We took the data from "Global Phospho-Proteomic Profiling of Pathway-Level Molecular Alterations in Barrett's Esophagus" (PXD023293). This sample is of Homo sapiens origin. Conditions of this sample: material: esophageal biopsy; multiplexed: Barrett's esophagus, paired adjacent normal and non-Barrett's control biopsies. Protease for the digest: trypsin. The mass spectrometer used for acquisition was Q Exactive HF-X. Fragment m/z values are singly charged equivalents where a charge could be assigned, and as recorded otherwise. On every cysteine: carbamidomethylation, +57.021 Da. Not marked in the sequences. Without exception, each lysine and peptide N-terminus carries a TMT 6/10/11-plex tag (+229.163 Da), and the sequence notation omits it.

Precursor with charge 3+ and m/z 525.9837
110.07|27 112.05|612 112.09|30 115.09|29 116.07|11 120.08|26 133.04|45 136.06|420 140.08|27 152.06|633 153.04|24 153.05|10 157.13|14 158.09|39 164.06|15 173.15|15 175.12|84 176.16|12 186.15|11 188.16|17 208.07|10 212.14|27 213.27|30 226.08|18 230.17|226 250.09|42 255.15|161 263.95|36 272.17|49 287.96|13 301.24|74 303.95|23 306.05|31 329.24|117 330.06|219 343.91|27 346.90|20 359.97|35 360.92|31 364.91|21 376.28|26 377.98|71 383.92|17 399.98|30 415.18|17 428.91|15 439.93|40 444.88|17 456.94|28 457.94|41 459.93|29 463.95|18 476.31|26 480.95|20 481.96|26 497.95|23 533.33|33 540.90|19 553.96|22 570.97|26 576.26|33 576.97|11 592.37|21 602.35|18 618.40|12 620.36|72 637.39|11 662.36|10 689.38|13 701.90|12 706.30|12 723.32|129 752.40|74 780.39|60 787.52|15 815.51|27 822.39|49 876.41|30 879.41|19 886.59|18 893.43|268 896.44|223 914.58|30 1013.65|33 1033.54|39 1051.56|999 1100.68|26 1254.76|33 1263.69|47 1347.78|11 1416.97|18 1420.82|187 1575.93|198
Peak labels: 175.12 (y1 +R) | 662.36 (y6) | 815.51 (b3 +NNK) | 914.58 (b4 +V) | 1013.65 (b5 +V) | 1100.68 (b6 +S) | 1254.76 (b8 +PG) | 158.09 (y1-NH3) | 787.52 (a3) | 886.59 (a4) | 1575.93 (precursor) | 112.09 (immonium R-NH3) | 120.08 (immonium F) | 230.17 (tag ion)
Best hit: NNKVVSPGFR (0.60) / other (0.40)